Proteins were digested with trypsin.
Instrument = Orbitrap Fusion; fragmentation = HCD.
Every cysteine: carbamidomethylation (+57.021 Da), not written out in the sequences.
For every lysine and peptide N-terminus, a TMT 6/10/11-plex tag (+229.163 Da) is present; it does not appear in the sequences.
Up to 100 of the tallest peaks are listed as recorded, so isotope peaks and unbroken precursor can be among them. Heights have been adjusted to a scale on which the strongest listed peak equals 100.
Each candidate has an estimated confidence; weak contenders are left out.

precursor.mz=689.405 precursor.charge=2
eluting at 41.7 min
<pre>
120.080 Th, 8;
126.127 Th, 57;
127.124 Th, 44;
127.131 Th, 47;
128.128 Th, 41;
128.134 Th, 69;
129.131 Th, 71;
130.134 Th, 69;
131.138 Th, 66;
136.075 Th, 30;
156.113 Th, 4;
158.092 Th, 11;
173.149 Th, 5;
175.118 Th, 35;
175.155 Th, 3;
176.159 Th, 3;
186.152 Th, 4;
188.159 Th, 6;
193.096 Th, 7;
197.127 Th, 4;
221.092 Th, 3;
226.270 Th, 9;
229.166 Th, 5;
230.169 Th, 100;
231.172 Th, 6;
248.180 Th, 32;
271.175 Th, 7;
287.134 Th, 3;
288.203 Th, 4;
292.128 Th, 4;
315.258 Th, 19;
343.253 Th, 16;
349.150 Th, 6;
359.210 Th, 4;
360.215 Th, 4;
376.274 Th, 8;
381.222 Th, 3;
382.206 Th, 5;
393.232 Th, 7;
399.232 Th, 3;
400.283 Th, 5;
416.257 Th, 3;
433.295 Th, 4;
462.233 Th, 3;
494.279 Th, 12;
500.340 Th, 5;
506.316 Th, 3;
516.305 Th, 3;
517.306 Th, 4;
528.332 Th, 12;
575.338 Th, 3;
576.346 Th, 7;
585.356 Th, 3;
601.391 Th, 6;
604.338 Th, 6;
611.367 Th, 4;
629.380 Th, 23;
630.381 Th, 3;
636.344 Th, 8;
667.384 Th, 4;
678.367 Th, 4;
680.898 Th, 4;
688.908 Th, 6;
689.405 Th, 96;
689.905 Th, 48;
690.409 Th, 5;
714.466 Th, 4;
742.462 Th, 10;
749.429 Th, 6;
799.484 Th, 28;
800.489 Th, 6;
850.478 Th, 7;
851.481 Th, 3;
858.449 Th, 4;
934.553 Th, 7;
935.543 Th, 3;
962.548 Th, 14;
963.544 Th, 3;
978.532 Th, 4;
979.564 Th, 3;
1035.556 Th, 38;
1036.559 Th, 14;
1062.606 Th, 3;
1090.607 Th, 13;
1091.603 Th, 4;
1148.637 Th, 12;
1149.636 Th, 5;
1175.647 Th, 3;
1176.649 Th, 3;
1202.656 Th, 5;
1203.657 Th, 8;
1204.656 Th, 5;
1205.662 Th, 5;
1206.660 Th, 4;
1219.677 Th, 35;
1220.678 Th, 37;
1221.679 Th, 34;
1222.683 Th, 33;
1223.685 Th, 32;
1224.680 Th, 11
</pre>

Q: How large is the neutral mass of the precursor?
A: The neutral mass is 1376.795 Da, from (m/z − 1.00728) × 2.

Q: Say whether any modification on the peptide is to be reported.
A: No, there is none to report.

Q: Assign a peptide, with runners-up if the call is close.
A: IGQTIGYQIR
Assignment confidence: confident
Competing matches: none close

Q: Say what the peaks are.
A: 126.127 reporter, 127.124 reporter, 127.131 reporter, 128.128 reporter, 128.134 reporter, 129.131 reporter, 130.134 reporter, 131.138 reporter, 136.075 immonium Y, 158.092 y1-NH3, 175.118 y1, 193.096 GY-CO internal, 221.092 GY internal, 230.169 cleaved tag, 231.172 cleaved tag 13C, 271.175 y2-NH3, 287.134 GQT internal, 288.203 y2, 292.128 YQ internal, 315.258 a1, 343.253 b1, 349.150 GYQ internal, 399.232 y3-NH3, 416.257 y3, 462.233 IGYQ internal, 500.340 a3, 528.332 b3, 611.367 b4-H2O, 629.380 b4, 630.381 b4 13C, 636.344 y5, 680.898 prec-NH3^2+, 689.405 prec^2+, 689.905 prec^2+ 13C, 690.409 prec^2+ 13C2, 714.466 a5, 742.462 b5, 749.429 y6, 799.484 b6, 800.489 b6 13C, 850.478 y7, 851.481 y7 13C, 934.553 a7, 962.548 b7, 963.544 b7 13C, 978.532 y8, 1035.556 y9, 1036.559 y9 13C, 1062.606 a8, 1090.607 b8, 1091.603 b8 13C

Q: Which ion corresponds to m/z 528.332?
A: The ion observed at m/z 528.332 is b3. It represents the first 3 residues (IGQ), charge 1+.

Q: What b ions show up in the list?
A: b1, b3, b4, b5, b6, b7 and b8.

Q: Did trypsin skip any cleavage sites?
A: It has none.

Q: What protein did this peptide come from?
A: 3'-5' RNA helicase YTHDC2 (YTHDC2, Q9H6S0), residues 268 to 277.